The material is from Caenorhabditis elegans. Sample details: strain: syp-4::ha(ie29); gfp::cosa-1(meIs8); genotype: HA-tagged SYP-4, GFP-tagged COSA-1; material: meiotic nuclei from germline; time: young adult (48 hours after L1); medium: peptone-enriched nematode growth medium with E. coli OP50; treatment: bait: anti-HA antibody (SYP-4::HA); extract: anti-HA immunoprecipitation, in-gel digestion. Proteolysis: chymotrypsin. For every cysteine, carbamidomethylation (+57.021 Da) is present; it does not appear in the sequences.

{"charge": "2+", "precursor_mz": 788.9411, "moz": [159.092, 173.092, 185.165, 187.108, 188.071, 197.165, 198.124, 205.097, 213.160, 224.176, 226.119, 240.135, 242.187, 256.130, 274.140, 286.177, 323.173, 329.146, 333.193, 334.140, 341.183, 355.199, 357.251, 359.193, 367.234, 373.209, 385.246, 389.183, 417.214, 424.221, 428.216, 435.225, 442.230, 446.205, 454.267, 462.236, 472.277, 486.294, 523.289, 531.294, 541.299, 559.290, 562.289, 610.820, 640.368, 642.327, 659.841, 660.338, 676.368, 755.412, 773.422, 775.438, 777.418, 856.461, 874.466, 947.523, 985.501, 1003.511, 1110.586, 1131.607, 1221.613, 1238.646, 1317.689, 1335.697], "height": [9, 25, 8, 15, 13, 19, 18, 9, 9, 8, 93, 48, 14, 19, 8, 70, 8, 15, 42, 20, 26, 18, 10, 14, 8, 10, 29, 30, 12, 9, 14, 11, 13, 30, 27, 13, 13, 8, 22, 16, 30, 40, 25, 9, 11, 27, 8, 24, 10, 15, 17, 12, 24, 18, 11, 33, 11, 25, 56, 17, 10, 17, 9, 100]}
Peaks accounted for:
imm. W: 159.092
y1: 205.097
b2-H2O: 224.176
b2: 242.187
y2: 333.193
internal TEK-H2O: 341.183
internal TEK: 359.193
internal GITL: 385.246
internal PQY: 389.183
internal YGIT: 435.225
internal PQYG: 446.205
y3: 462.236
internal LTEK: 472.277
internal PQYGI: 559.290
y10-H2O++: 610.820
y11-NH3++: 659.841
internal PQYGIT: 660.338
y5: 676.368
y6: 777.418
y8: 947.523
y9: 1110.586
y10-NH3: 1221.613
y10: 1238.646
y11-H2O: 1317.689
y11: 1335.697
Best match: KIPQYGITLTEKW (confident, 99%)
Theoretical neutral mass: 1575.8661 Da
Precursor error: +1.0 ppm
Matched intensity: 43%
Bonds covered: 9 of 12
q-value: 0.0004
Source protein: Probable voltage-dependent anion-selective channel (vdac-1, Q21752)
Protein's organism: Caenorhabditis elegans
Observed mass: 1575.868 Da